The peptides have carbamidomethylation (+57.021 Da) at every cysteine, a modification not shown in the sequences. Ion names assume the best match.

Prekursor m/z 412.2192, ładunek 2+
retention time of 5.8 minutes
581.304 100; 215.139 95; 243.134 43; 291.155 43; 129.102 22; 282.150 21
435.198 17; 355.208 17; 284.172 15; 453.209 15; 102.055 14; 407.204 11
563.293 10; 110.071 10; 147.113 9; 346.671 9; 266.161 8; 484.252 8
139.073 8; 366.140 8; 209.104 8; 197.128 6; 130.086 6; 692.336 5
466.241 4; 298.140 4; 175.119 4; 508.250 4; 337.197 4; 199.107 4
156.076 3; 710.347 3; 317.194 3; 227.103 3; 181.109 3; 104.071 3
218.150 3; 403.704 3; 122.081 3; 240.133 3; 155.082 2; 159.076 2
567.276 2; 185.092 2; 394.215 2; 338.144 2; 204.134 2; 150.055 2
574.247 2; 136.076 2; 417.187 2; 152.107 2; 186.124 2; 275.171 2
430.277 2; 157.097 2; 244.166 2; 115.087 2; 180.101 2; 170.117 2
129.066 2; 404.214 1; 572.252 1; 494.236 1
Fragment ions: immonium E = 102.055; immonium H = 110.071; y1-H2O = 129.102; y1-NH3 = 130.086; y1 = 147.113; internal AH-CO = 181.109; internal EP-CO = 199.107; internal AH = 209.104; a2 = 215.139; internal EP = 227.103; b2 = 243.134; y2-H2O = 266.161; y5-H2O^2 = 282.150; y2 = 284.172; y5^2 = 291.155; internal PEA = 298.140; y3-H2O = 337.197; internal EAH = 338.144; y6-H2O^2 = 346.671; y3 = 355.208; parent-NH3^2 = 403.704; internal PEAH = 435.198; y4-H2O = 466.241; y4 = 484.252; y5-H2O = 563.293; y5 = 581.304; y6-H2O = 692.336; y6 = 710.347
Plausible peptides:
1. LEPEAHK - firm
Chemical formula: C36H58N10O12
Mass error: +0.3 ppm
Share of listed intensity explained: 81%
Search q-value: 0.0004
Taxon: Marchantia polymorpha
Order taken from the database: none

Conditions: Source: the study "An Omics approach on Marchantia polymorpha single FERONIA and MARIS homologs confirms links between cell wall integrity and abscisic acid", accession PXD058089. The sample derives from Marchantia polymorpha. Experimental condition: run type: fraction series; material: thallus with rhizoids; pooled conditions: Tak-1, Tak-2, Mpfer-1, Mpmri-1; extract: strong cation exchange fractionation; fraction: SCX fraction 6. For digestion, trypsin was used. The peptide ions were fragmented by HCD; the mass spectrometer was Q Exactive Plus.